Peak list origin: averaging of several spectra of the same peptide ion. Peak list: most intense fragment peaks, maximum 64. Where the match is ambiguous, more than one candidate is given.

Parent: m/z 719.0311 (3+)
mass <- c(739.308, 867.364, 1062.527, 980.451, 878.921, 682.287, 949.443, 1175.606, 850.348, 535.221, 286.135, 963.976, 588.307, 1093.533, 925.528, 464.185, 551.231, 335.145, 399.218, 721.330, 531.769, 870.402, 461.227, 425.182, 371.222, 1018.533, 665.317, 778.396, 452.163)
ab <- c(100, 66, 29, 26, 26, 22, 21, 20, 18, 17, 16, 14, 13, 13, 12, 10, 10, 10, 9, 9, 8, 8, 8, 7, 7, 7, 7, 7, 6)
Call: DIGLPGHC(cam)VILLQGFAEC(cam)R (prob. 99%)
Modifications: carbamidomethylation on C8 and carbamidomethylation on C18
Elemental formula: C94H151N27O27S2
Calculated monoisotopic mass: 2154.0714 Da
Fragment matches:
  739.308 y6+
  867.364 y7+
  1062.527 b10+
  980.451 y8+
  878.921 y15++
  682.287 y5+
  949.443 b9+
  1175.606 b11+
  535.221 y4+
  286.135 b3+
  963.976 y17++
  588.307 b11++
  1093.533 y9+
  464.185 y3+
  551.231 internal-PGHC(cam)V
  335.145 y2+
  399.218 b4+
  531.769 b10++
  870.402 y15-NH3++
  425.182 y7-H2O++
  371.222 a4+
  452.163 internal-PGHC(cam)

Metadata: Taxon: Zea mays. The experiment used CID for fragmentation.